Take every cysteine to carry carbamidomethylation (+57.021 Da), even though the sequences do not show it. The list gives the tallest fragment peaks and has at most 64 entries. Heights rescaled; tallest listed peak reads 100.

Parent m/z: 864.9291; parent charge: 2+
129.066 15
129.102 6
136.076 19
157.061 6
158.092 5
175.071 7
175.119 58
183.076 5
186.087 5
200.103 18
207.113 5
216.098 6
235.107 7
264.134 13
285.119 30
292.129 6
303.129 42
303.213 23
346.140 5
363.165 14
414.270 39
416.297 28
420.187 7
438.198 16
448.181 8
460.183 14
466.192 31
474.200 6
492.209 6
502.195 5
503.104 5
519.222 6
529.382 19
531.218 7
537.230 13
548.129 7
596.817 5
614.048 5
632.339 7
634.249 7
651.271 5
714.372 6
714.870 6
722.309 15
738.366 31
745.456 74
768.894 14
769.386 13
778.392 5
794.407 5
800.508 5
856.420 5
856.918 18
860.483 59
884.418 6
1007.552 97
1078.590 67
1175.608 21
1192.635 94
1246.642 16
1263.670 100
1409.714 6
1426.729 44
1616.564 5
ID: SSQYANAFDSEIIKR
Conf.: 0.99
PTMs: none | Molecular formula: C75H117N21O26 | Mass error: -2.4 ppm | Cleavages seen: 12 of 14 | Protein: Nucleus export protein BRL1 (BRL1, P38770) | Position in protein: 209-223 | Organism: Saccharomyces cerevisiae | Observed mass: 1727.844 Da | Residues the ladder does not order: S10-E11
Peak annotations:
- 136.076: immonium Y
- 157.061: b2-H2O
- 158.092: y1-NH3
- 175.071: b2
- 175.119: y1
- 186.087: int AN
- 207.113: int YA-CO
- 216.098: int SQ
- 235.107: int YA
- 264.134: int QY-CO
- 285.119: b3-H2O
- 292.129: int QY
- 303.129: b3
- 303.213: y2
- 363.165: int QYA
- 416.297: y3
- 420.187: int YANA
- 438.198: a4
- 448.181: b4-H2O
- 466.192: b4
- 519.222: b5-H2O
- 529.382: y4
- 537.230: b5
- 596.817: y10^2+
- 632.339: y11^2+
- 634.249: b6-NH3
- 651.271: b6
- 722.309: b7
- 745.456: y6
- 768.894: y13-H2O^2+
- 769.386: y13-NH3^2+
- 856.420: prec-NH3^2+
- 860.483: y7
- 1007.552: y8
- 1078.590: y9
- 1175.608: y10-NH3
- 1192.635: y10
- 1246.642: y11-NH3
- 1263.670: y11
- 1409.714: y12-NH3
- 1426.729: y12

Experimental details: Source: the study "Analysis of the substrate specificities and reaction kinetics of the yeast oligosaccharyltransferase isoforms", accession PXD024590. Source organism: Saccharomyces cerevisiae. The sample: strain: BY4742 derivative; material: purified oligosaccharyltransferase complex; genotype: OST3 complex only (ost6 deletion, OST3 overexpression, OST4-1D4 tag); extract: tryptic peptides, EndoH deglycosylated. For digestion, trypsin was used. Run on Q Exactive, fragmented with HCD.